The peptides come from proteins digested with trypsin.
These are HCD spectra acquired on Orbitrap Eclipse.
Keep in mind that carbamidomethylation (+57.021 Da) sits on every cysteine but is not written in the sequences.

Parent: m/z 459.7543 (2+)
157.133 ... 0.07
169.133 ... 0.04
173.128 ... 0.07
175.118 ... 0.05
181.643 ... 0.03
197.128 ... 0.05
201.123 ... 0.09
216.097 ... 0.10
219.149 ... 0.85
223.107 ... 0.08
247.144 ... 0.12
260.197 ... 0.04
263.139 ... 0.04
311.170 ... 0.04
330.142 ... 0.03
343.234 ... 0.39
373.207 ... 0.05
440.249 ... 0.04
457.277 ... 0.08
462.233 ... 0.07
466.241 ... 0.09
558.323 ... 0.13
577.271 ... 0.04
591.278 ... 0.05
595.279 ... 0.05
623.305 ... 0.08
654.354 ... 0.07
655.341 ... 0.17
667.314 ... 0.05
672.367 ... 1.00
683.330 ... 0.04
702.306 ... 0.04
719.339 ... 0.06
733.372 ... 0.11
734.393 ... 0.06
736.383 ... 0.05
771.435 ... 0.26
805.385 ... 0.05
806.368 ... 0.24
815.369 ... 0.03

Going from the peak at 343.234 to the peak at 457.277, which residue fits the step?
The match is asparagine (N): gap 114.043, residue mass 114.043.

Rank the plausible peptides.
{"FVNTNPVK": "confident"}

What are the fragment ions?
672.37 is y6, 219.15 is a2, 343.23 is y3, 771.44 is y7, 655.34 is y6-NH3, 558.32 is y5, 247.14 is b2, 216.10 is internal-NT, 457.28 is y4, 462.23 is b4, 654.35 is y6-H2O, 197.13 is internal-PV, 169.13 is internal-PV-CO, 311.17 is internal-NPV, 440.25 is y4-NH3, 330.14 is internal-NTN

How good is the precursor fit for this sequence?
Referenced to the computed m/z of 459.7558, the error is -3.3 ppm.

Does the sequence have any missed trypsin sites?
None present.

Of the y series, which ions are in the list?
y3, y4, y5, y6 and y7.